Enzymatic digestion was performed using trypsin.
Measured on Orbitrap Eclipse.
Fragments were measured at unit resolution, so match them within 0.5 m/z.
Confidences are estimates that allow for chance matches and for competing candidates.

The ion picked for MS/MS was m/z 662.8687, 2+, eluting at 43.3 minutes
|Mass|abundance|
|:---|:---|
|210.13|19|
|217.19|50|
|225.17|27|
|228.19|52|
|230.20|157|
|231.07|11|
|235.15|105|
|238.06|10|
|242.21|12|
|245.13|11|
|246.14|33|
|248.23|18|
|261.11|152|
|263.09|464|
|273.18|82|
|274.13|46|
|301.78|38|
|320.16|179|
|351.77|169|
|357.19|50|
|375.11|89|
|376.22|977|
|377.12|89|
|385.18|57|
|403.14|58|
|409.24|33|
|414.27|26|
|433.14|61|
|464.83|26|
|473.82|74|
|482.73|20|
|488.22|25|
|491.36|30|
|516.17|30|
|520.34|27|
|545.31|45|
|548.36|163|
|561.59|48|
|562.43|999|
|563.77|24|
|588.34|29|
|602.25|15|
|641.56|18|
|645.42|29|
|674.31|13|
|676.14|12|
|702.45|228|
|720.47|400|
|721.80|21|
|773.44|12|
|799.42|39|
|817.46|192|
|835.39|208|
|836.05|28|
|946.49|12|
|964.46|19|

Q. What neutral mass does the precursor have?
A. 1323.723 Da, the result of (m/z minus 1.00728) times 2.

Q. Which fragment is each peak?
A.
mz,ion
376.22,y1
545.31,b3-NH3
562.43,b3
588.34,y4-NH3
702.45,b5-H2O
720.47,b5

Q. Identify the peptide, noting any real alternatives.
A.
#1 [TMT6plex]-M[Oxidation]ANGTAGTK[TMT6plex] (probable)